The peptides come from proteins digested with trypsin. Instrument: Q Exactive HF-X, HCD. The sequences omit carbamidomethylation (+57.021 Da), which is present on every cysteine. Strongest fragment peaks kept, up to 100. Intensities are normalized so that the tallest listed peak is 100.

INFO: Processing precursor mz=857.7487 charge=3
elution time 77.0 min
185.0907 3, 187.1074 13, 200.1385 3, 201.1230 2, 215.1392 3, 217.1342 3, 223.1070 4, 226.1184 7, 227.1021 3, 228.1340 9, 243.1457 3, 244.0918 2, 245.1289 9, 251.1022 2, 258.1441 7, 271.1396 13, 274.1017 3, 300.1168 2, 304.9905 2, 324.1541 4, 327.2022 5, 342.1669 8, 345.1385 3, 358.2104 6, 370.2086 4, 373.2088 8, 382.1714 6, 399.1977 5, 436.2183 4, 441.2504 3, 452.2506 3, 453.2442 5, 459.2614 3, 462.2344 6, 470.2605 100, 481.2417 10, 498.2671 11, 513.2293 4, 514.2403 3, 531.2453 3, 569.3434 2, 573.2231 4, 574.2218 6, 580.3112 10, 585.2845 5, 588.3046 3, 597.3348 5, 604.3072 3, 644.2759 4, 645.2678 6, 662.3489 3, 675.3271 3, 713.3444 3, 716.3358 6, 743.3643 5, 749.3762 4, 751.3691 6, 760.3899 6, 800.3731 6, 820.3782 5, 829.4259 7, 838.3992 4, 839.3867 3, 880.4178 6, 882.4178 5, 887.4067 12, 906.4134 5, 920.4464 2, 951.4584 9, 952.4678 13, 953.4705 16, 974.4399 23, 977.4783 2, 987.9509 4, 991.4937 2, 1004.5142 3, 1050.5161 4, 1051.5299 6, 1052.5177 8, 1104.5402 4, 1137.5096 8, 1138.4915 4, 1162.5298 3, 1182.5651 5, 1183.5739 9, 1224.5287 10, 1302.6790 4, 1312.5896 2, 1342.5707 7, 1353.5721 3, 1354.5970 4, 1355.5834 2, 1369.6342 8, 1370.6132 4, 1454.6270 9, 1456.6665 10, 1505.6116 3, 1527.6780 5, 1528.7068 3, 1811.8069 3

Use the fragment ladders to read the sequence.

The precursor m/z of 857.7487 at charge 3+ translates to a neutral mass of 2570.224 Da.

y series, C-terminal end first, starting from the mass of water plus a proton (19.018):
y(n) 373.2088: +354.1910 = an unread stretch
y(n) 470.2605: +97.0517 = P
y(n) 585.2845: +115.0240 = D
y(n) 713.3444: +128.0599 = Q
y(n) 800.3731: +87.0287 = S
y(n) 887.4067: +87.0336 = S
y(n) 974.4399: +87.0332 = S
y(n) 1137.5096: +163.0697 = Y
y(n) 1224.5287: +87.0191 = S
y(n) 1353.5721: +129.0434 = E
y(n) 1454.6270: +101.0549 = T
The gap from the last y ion to the whole peptide (MH+) is 1116.60, which corresponds to an unread stretch

b-ion series, N-terminus onward, starting at 1.007 (a proton):
b(n) 271.1396: +270.1323 = a gap that may be N + R (this step gives no order)
b(n) 399.1977: +128.0581 = Q
b(n) 498.2671: +99.0694 = V
b(n) 597.3348: +99.0677 = V
b(n) 760.3899: +163.0551 = Y
b(n) 1004.5142: +244.1243 = a gap that may be F + P, or L/I + M (this step gives no order)

From b 1004.5142, y 1454.6270 and the neutral mass: 113.10 = L/I

The steps fix [gap 270.1323]QVVY[gap 244.1243]LTESYSSSQDP[gap 354.1910], where a mass stands for residues that they leave open. L is written for L/I.

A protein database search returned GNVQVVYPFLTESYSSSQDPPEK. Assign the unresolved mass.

270.1323: GNV, 270.133 by calculation
244.1243: PF, 244.121 by calculation
354.1910: PEK, 354.190 by calculation
Calculated mass 2570.218 Da; observed 2570.224 Da.

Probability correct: 99%
Annotation: 187.1074: y3^2, 200.1385: int VQ-CO, 215.1392: int LT, 217.1342: int PF-CO, 223.1070: int SY-CO, 227.1021: int PE, 228.1340: int VQ, 243.1457: a3, 244.0918: int QD, 245.1289: int PF, 251.1022: int SY, 258.1441: y2-H2O, 271.1396: b3, 324.1541: int PPE, 327.2022: int VQV, 358.2104: int PFL, 373.2088: y3, 382.1714: b4-NH3, 399.1977: b4, 452.2506: y4-H2O, 459.2614: int VVYP, 470.2605: y4, 481.2417: b5-NH3, 498.2671: b5, 580.3112: b6-NH3, 585.2845: y5, 588.3046: int PFLTE, 597.3348: b6, 713.3444: y6, 743.3643: b7-NH3, 760.3899: b7, 800.3731: y7, 887.4067: y8, 906.4134: y16^2, 974.4399: y9, 987.9509: y17^2, 1004.5142: b9, 1137.5096: y10, 1224.5287: y11, 1353.5721: y12, 1454.6270: y13, 1811.8069: y16
Probably co-isolated: SVASGEMVAMSSIWEK (2+), giving 462.2344: y3, 662.3489: y5, 749.3762: y6, 880.4178: y7, 951.4584: y8